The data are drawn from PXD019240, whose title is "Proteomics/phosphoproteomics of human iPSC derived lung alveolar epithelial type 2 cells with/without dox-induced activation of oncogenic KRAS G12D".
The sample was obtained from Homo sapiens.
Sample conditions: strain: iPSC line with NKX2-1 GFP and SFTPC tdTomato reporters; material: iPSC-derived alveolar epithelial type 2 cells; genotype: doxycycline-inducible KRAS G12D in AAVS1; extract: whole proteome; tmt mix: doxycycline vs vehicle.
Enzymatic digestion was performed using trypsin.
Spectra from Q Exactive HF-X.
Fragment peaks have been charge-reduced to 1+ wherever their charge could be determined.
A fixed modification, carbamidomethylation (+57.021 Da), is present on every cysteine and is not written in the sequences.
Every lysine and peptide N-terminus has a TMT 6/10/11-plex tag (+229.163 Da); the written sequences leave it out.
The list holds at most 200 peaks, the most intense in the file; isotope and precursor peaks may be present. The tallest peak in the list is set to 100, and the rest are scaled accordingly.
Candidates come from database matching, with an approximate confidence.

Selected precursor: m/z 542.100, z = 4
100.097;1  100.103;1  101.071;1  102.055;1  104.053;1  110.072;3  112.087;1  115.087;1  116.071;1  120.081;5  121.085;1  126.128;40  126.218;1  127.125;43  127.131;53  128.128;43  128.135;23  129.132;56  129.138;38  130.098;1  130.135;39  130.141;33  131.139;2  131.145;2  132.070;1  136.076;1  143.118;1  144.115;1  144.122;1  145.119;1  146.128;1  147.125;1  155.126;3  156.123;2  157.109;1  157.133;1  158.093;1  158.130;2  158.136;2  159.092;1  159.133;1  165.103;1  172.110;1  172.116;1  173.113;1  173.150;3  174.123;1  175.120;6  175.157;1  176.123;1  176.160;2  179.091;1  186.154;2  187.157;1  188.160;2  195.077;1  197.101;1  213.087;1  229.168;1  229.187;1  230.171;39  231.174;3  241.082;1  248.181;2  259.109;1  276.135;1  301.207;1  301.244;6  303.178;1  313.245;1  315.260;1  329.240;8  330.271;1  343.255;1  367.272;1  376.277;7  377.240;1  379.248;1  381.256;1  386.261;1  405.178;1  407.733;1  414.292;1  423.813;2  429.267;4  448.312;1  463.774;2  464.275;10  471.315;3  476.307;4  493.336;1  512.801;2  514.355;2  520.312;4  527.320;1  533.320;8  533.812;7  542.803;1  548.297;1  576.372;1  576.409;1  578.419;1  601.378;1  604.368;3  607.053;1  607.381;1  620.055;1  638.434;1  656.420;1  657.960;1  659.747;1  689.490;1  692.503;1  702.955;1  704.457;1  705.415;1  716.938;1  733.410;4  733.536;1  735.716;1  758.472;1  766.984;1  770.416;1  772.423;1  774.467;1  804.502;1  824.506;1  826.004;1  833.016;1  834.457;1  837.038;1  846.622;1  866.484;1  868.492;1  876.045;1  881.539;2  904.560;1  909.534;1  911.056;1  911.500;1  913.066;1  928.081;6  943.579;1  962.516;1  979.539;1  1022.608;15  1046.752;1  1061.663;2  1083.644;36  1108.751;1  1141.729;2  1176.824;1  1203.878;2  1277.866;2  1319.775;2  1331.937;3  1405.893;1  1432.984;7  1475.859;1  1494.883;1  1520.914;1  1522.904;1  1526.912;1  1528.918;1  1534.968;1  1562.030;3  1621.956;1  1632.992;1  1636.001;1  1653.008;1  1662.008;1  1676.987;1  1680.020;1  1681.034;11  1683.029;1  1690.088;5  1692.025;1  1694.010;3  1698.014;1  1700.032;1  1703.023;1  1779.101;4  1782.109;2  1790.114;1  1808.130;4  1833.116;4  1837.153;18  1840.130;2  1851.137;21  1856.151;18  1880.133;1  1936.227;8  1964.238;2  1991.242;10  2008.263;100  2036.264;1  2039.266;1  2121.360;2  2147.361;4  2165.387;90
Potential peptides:
#1 VFQETQKLKK | 90%
PTMs: only the fixed ones | Intensity explained: 60% | Cleavages seen: 9 of 9 | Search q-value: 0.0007 | Protein's organism: Homo sapiens | Measured neutral mass: 2164.371 Da
Labelled peaks: immonium Q = 101.071, immonium E = 102.055, immonium F = 120.081, immonium F isotope = 121.085, tag reporter = 126.128, tag reporter = 127.125, tag reporter = 127.131, tag reporter = 128.128, tag reporter = 128.135, tag reporter = 129.132, tag reporter = 129.138, tag reporter = 130.135, tag reporter = 130.141, tag reporter = 131.139, tag reporter = 131.145, cleaved tag = 230.171, cleaved tag isotope = 231.174, a1 = 301.244, b1 = 329.240, y2++ = 367.272, y1 = 376.277, y3++ = 423.813, a2 = 448.312, b2 = 476.307, a3 = 576.372, b3 = 604.368, y5-NH3++ = 657.960, a4 = 705.415, b8++ = 716.938, b4 = 733.410, y2 = 733.536, b5 = 834.457, y8-NH3++ = 837.038, y3 = 846.622, b6 = 962.516, y4 = 1203.878, b7 = 1319.775, y5 = 1331.937, y6 = 1432.984, y7 = 1562.030, y8 = 1690.088, b9 = 1790.114, y9 = 1837.153, precursor = 2165.387